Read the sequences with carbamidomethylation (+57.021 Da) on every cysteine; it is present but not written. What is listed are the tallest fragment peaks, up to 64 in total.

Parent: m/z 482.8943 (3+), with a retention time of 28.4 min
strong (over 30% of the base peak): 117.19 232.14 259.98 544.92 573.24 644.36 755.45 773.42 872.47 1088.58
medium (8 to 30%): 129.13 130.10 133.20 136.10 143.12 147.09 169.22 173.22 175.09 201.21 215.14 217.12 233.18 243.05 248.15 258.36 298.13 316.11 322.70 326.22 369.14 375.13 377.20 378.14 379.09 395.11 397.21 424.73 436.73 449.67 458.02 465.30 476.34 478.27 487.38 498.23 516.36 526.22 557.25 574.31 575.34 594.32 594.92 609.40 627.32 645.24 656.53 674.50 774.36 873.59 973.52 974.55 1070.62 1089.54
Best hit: VCVDTVEAGHMTK [99%]
Molecular formula: C59H99N17O21S2
Precursor error: -2.2 ppm
Share of listed intensity explained: 50%
Bonds covered: 10 of 12
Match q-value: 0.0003
From protein: Isocitrate dehydrogenase [NADP] (icd, A0A1S1P833)
Protein's organism: Methylorubrum extorquens
Residues whose order the peaks leave open: V1-C2, H10-M11
Peak annotations:
129.13 → y1-H2O
147.09 → y1
232.14 → a2
248.15 → y2
322.70 → y6^2+
436.73 → y8^2+
487.38 → y9^2+
516.36 → y4
544.92 → y10^2+
557.25 → b5-H2O
573.24 → y5
574.31 → y5 iso1
575.34 → b5
594.32 → y11^2+
627.32 → y6-NH3
644.36 → y6
645.24 → y6 iso1
674.50 → y12^2+ or b6
773.42 → y7
774.36 → y7 iso1
872.47 → y8
873.59 → y8 iso1
973.52 → y9
974.55 → y9 iso1
1088.58 → y10
1089.54 → y10 iso1

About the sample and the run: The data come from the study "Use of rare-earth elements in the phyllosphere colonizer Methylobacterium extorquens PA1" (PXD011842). Sample species: Methylorubrum extorquens PA1. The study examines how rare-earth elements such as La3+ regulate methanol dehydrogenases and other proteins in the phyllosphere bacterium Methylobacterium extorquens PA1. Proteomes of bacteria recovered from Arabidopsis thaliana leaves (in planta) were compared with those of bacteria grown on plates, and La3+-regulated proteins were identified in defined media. Experimental condition: strain: PA1; material: bacterial cells. The protein sample was treated with trypsin for digestion. MS2 spectra: HCD, acquired on Orbitrap Fusion. The fragment scans are low resolution (about ±0.5 m/z).